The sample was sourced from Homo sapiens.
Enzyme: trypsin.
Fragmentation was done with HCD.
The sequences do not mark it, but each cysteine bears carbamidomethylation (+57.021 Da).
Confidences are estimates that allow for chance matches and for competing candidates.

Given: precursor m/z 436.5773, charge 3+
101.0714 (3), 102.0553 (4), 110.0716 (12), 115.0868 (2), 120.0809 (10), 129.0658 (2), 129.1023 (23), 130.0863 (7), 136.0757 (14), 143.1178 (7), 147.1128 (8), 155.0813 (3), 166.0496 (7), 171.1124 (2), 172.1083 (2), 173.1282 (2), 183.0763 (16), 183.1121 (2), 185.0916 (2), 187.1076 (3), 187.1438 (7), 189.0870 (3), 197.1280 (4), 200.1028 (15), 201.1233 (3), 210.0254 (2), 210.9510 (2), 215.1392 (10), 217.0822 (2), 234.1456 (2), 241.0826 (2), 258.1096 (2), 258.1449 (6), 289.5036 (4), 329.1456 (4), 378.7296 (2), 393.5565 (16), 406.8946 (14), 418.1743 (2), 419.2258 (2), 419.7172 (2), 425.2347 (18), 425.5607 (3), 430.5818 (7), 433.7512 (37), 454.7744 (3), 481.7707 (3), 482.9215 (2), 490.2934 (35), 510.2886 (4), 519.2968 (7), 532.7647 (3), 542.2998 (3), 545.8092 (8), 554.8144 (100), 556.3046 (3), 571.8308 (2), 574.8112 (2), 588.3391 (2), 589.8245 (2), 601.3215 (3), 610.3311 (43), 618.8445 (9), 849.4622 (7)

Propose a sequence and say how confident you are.
AQELPARAGRPAA
Confidence: 99%

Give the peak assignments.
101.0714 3 imm. Q
102.0553 4 imm. E
110.0716 12 unassigned
115.0868 2 unassigned
120.0809 10 unassigned
129.0658 2 internal-AG
129.1023 23 unassigned
130.0863 7 unassigned
136.0757 14 unassigned
143.1178 7 unassigned
147.1128 8 unassigned
155.0813 3 unassigned
166.0496 7 unassigned
171.1124 2 unassigned
172.1083 2 a2
173.1282 2 unassigned
183.0763 16 b2-NH3
183.1121 2 unassigned
185.0916 2 unassigned
187.1076 3 unassigned
187.1438 7 unassigned
189.0870 3 unassigned
197.1280 4 unassigned
200.1028 15 b2
201.1233 3 unassigned
210.0254 2 unassigned
210.9510 2 unassigned
215.1392 10 unassigned
217.0822 2 unassigned
234.1456 2 unassigned
241.0826 2 unassigned
258.1096 2 internal-QE
258.1449 6 y3
289.5036 4 unassigned
329.1456 4 b3
378.7296 2 unassigned
393.5565 16 unassigned
406.8946 14 unassigned
418.1743 2 unassigned
419.2258 2 unassigned
419.7172 2 unassigned
425.2347 18 y9-NH3(2+)
425.5607 3 unassigned
430.5818 7 unassigned
433.7512 37 y9(2+)
454.7744 3 unassigned
481.7707 3 unassigned
482.9215 2 unassigned
490.2934 35 y10(2+)
510.2886 4 unassigned
519.2968 7 unassigned
532.7647 3 unassigned
542.2998 3 y6
545.8092 8 y11-H2O(2+)
554.8144 100 y11(2+)
556.3046 3 unassigned
571.8308 2 unassigned
574.8112 2 unassigned
588.3391 2 unassigned
589.8245 2 unassigned
601.3215 3 b12-NH3(2+)
610.3311 43 unassigned
618.8445 9 y12(2+)
849.4622 7 y9-NH3

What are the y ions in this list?
y3, y6, y9, y10, y11 and y12.

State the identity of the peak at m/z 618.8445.
m/z 618.8445 represents y12(2+), namely the last 12 residues (QELPARAGRPAA), charge 2+.

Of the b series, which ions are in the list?
b2 and b3.

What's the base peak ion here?
m/z: 554.8144 | Ion: y11(2+) | Description: the last 11 residues (ELPARAGRPAA), charge 2+